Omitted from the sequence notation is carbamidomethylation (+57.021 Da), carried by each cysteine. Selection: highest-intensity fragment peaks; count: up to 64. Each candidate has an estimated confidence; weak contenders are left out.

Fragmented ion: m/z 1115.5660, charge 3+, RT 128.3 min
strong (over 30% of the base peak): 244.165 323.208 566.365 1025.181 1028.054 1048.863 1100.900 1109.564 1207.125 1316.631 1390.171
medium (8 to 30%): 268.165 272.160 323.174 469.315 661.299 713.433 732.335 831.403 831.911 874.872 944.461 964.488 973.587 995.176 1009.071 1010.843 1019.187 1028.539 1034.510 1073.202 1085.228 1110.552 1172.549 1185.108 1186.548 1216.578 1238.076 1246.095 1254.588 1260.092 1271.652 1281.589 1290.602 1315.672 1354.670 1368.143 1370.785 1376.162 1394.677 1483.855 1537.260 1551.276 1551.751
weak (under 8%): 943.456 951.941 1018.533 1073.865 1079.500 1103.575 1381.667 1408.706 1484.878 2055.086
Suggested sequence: TVAPSTCSKPTCPPPELLGGPSVFIFPPKPK and a potassium ion in place of a proton (+37.956 Da), position not fixed by the fragments
How sure: 0.40
Also possible: none of these, probability 0.60
Measured neutral mass: 3343.676 Da
What each peak is:
244.17,y2
469.32,y4
566.37,y5
713.43,y6
973.59,y8
1370.79,y13
1483.86,y14
2055.09,y19
1028.05,y19(2+)
1207.13,y22(2+)
1394.68,y25(2+)
1537.26,y28(2+)
1025.18,y28(3+)
1048.86,y29(3+)
272.16,b3
1290.60,b12
874.87,b16(2+)
1186.55,b23(2+)
1260.09,b24(2+)
1316.63,b25(2+)
1390.17,b26(2+)
1551.28,b29(2+)
1381.67,b26-17(2+)
1109.56,parent-18(3+)
268.17,int. VAP
323.21,int. PPK
661.30,int. PSTCSK

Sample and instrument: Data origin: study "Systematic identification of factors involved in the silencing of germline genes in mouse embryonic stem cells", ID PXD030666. Taxon: Mus musculus. Lysis in Tris/NaCl/Triton buffer with sonication; anti-USP7 immunoprecipitation on Protein A/G magnetic beads; SDS elution; trypsin digestion; nanoLC-MS/MS on EASY-nLC 1000 coupled to a Q Exactive Plus. Sample details: material: embryonic stem cells; genotype: Usp7 knockout; treatment: anti-USP7 immunoprecipitation; extract: USP7 immunoprecipitate. Protease for the digest: trypsin. MS used: Q Exactive Plus.